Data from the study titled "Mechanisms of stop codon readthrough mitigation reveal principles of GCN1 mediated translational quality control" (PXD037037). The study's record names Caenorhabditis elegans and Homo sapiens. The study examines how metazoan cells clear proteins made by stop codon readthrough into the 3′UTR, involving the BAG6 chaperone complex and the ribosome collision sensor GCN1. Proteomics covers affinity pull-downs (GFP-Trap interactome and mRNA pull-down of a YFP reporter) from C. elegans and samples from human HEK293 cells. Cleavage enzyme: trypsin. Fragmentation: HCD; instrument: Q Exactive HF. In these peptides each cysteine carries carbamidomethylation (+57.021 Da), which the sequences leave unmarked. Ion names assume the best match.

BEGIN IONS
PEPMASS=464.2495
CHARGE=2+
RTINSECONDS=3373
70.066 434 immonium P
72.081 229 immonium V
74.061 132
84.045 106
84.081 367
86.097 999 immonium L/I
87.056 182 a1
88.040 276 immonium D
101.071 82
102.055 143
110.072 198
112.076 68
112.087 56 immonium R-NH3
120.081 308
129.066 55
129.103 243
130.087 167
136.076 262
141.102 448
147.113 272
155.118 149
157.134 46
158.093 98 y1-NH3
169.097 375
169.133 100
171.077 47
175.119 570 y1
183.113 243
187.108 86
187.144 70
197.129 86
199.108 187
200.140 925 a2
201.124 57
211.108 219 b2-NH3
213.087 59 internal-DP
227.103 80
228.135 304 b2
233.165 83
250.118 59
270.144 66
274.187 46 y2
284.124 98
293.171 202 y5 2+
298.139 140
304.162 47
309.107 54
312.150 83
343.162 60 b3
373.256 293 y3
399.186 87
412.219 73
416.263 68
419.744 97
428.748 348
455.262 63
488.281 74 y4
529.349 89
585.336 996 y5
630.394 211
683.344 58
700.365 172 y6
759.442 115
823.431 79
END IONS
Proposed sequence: NLDPDVVR
Confidence: high
Error: +2.5 ppm
Explained intensity: 50%
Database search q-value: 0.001
Protein match: Arginyl-tRNA--protein transferase 1 (ate-1, P90914)
Location: 200-207
Species: Caenorhabditis elegans
Residues the ladder does not order: N1-L2